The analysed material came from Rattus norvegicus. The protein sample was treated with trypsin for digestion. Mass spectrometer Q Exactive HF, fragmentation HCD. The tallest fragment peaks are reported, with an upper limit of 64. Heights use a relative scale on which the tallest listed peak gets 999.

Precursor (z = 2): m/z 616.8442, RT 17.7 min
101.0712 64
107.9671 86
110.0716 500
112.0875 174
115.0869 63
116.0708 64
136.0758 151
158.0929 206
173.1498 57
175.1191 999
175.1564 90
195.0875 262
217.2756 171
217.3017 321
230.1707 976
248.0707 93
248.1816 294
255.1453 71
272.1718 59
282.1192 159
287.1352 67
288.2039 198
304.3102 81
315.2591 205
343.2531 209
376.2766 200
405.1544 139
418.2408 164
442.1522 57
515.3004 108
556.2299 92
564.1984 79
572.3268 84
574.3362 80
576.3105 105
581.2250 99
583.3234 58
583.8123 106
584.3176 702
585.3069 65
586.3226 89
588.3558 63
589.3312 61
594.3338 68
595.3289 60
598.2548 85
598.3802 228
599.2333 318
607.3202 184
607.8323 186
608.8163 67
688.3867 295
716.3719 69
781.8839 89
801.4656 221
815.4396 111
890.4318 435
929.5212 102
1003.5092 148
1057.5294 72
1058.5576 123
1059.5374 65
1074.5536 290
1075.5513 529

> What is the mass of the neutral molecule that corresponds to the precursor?
Result 1231.674 Da; calc: (m/z − 1.00728) × 2.

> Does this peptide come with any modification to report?
Yes - a TMT 6/10/11-plex tag on the N-terminus.

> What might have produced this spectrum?
(+229.16)-ISSGNIQER
Confidence in the match: 99%

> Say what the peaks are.
y1: 175.1191
whole tag: 230.1707
y8: 890.4318
b5: 688.3867
b6: 801.4656
b1: 343.2531
y1-NH3: 158.0929
a1: 315.2591
precursor-H2O 2+: 607.8323
imm. R-NH3: 112.0875
b8: 1058.5576
b7: 929.5212
b4: 574.3362
y6: 716.3719
y2-NH3: 287.1352
imm. Q: 101.0712

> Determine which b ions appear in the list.
b1, b4, b5, b6, b7 and b8.

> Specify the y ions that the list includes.
y1, y6 and y8.

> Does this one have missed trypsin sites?
Count: 0.